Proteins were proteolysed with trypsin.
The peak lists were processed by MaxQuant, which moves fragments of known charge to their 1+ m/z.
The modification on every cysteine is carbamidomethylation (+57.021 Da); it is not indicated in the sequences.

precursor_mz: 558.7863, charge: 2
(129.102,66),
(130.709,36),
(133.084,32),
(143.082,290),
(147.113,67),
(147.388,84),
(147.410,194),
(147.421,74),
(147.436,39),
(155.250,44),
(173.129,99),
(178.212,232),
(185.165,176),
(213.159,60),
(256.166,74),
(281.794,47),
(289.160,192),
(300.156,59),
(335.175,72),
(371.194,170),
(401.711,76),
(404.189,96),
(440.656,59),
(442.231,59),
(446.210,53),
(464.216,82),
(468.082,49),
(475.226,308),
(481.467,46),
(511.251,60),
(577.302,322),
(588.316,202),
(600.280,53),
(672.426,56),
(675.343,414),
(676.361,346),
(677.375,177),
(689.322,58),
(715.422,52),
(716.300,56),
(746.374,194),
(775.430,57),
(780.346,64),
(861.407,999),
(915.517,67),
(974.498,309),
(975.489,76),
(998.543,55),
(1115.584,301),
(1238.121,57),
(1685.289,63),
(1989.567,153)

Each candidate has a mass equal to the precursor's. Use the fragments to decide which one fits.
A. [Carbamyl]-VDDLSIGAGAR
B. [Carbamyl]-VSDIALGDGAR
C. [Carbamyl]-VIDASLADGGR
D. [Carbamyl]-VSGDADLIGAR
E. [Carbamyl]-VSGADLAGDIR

Answer: C ([Carbamyl]-VIDASLADGGR). Matches (b and y ions) = 2 for A, 4 for B, 12 for C, 3 for D and 2 for E.

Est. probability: 0.90
Interpreted peaks:
143.082,b1
256.166,b2
289.160,y3
300.156,internal-IDA
371.194,b3
404.189,y4
442.231,b4
475.226,y5
511.251,b5-18
588.316,y6
675.343,y7
746.374,y8
861.407,y9
974.498,y10